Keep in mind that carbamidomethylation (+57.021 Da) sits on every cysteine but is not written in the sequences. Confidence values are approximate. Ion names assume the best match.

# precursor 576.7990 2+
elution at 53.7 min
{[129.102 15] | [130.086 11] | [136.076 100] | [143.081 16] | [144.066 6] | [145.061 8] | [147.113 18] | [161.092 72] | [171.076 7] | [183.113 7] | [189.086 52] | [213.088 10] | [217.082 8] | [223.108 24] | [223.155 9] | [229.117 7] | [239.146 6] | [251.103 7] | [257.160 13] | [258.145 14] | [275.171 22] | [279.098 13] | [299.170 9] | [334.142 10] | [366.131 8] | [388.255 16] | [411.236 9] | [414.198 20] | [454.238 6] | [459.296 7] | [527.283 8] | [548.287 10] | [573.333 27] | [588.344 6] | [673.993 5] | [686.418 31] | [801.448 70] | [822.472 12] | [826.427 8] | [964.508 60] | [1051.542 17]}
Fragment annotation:
147.113,y1 +K
275.171,y2 +Q
388.255,y3 +I
459.296,y4 +A
573.333,y5 +N
686.418,y6 +I
801.448,y7 +D
964.508,y8 +Y
1051.542,y9 +S
189.086,b2 +TS
129.102,y1-H2O
130.086,y1-NH3
257.160,y2-H2O
258.145,y2-NH3
171.076,b2-H2O
334.142,b3-H2O
161.092,a2
223.108,internal-SY-CO
229.117,internal-DI
251.103,internal-SY
279.098,internal-YD
299.170,internal-INA
366.131,internal-SYD
414.198,internal-DINA
136.076,imm Y
Peptide: TSYDINAIQK, probability 99%
Elemental formula: C50H81N13O18
Explained intensity: 83%
Measured neutral mass: 1151.583 Da
Residues whose order the peaks leave open: none

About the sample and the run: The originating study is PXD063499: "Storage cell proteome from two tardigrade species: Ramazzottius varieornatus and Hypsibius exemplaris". Species listed for the study: Ramazzottius varieornatus and Hypsibius exemplaris. Sample details: material: storage cells; treatment: starved 48 h. Enzyme: trypsin. The instrument in this experiment was Orbitrap Exploris 480; ions were fragmented by HCD.